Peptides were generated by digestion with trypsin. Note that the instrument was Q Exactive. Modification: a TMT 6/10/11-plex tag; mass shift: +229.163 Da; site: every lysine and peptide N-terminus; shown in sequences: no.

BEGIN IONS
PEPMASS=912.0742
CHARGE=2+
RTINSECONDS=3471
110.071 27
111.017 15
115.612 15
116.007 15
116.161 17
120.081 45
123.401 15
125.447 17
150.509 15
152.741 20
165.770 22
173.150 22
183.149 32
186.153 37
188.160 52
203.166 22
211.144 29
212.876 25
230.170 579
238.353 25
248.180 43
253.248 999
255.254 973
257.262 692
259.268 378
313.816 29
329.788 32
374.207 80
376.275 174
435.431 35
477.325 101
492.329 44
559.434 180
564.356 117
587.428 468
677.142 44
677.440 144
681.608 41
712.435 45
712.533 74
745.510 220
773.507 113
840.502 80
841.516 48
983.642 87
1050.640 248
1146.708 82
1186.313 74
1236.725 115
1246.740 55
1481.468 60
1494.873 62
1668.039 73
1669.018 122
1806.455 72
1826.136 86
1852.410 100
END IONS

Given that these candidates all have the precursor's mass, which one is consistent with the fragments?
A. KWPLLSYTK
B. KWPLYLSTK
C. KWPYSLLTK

B, which is KWPLYLSTK.

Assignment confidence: 99%
Annotation: 376.28 [y1+] | 477.33 [y2+] | 564.36 [y3+] | 677.44 [y4+] | 840.50 [y5+] | 1050.64 [y7+] | 1236.73 [y8+] | 587.43 [b1+] | 773.51 [b2+] | 983.64 [b4+] | 492.33 [b4++] | 1146.71 [b5+] | 559.43 [a1+] | 745.51 [a2+] | 374.21 [int PLY] | 230.17 [cleaved tag]